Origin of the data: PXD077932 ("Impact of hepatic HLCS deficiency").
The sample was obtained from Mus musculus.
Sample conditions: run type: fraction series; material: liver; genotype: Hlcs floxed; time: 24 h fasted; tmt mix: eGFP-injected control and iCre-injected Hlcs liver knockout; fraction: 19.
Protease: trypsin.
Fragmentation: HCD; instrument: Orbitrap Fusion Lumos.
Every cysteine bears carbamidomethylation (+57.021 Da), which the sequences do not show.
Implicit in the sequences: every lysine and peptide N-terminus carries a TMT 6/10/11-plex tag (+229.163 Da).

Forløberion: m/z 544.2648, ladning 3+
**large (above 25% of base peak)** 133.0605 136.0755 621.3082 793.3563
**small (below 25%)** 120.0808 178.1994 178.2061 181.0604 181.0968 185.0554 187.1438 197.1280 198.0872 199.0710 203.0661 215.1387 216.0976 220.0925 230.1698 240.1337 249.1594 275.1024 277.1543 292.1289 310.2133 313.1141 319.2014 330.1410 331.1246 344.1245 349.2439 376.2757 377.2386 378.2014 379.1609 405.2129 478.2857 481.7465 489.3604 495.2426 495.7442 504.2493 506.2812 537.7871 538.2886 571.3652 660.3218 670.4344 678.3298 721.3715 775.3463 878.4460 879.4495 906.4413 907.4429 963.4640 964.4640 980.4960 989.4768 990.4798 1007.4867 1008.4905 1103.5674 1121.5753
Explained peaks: 793.3563 is b5, 136.0755 is Y immonium, 621.3082 is b3, 133.0605 is y1, 506.2812 is b2, 989.4768 is b7-H2O, 292.1289 is int(YQ), 230.1698 is cleaved tag, 907.4429 is b6 M+1, 678.3298 is b4, 906.4413 is b6, 187.1438 is int(LT-CO), 377.2386 is b1, 203.0661 is y2-NH3, 220.0925 is y2, 215.1387 is int(LT), 249.1594 is int(LY-CO), 1007.4867 is b7, 330.1410 is y3-H2O, 775.3463 is b5-H2O, 198.0872 is int(QS-H2O), 197.1280 is int(LT-H2O), 216.0976 is int(QS), 349.2439 is a1, 379.1609 is int(YQS), 478.2857 is a2, 277.1543 is int(LY), 660.3218 is b4-H2O, 378.2014 is int(TLY), 331.1246 is y3-NH3, 120.0808 is F immonium, 878.4460 is a6, 405.2129 is int(LYQ)
Call: FEDGDLTLYQSN
Probability: 99%
Other possibilities: -
Modified residues: only the fixed ones
Molecular formula: C69[13C]4H108N15[15N]O26
Monoisotopic mass: 1629.7725 Da
Error: +0.0 ppm
Share of listed intensity explained: 67%
Cleavages seen: 9 of 11
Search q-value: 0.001